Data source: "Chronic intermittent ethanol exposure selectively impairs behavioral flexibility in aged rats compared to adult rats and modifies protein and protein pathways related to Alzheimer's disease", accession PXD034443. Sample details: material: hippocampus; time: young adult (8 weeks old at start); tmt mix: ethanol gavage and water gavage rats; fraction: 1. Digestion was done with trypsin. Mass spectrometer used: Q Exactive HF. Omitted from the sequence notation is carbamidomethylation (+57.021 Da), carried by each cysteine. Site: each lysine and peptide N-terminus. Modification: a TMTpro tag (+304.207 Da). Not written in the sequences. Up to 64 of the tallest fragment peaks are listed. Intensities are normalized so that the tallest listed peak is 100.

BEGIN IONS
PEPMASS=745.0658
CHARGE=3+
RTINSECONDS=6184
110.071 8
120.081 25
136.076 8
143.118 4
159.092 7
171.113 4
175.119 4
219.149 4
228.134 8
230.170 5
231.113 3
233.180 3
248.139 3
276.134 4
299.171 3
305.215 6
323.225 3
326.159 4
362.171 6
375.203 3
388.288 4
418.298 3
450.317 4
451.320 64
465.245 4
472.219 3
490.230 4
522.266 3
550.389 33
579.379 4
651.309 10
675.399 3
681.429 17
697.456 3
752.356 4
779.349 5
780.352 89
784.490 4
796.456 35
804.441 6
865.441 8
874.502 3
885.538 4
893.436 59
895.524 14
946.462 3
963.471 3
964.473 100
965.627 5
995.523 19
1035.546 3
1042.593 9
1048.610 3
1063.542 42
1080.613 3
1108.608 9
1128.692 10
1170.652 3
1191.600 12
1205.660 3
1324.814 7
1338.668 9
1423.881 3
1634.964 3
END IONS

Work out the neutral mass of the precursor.
That works out to 2232.176 Da: (m/z − 1.00728) × 3.

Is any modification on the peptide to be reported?
Nope.

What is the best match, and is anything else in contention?
CGEEIAVQFVDMVK [99%]

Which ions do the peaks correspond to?
  120.08 immonium F
  143.12 AV-CO internal
  171.11 AV internal
  228.13 VQ internal
  248.14 QF-CO internal
  276.13 QF internal
  299.17 AVQ internal
  305.22 cleaved tag
  362.17 FVD internal
  375.20 VQF internal
  451.32 y1
  465.25 b1
  490.23 QFVD internal
  522.27 b2
  550.39 y2
  651.31 b3
  681.43 y3
  752.36 a4
  780.35 b4
  796.46 y4
  865.44 a5
  893.44 b5
  895.52 y5
  946.46 b6-H2O
  964.47 b6
  1035.55 a7
  1042.59 y6
  1063.54 b7
  1170.65 y7
  1191.60 b8
  1338.67 b9

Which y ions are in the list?
y1, y2, y3, y4, y5, y6 and y7.

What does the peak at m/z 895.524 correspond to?
m/z 895.524 is assigned as y5, that is, the last 5 residues (VDMVK), charge 1+.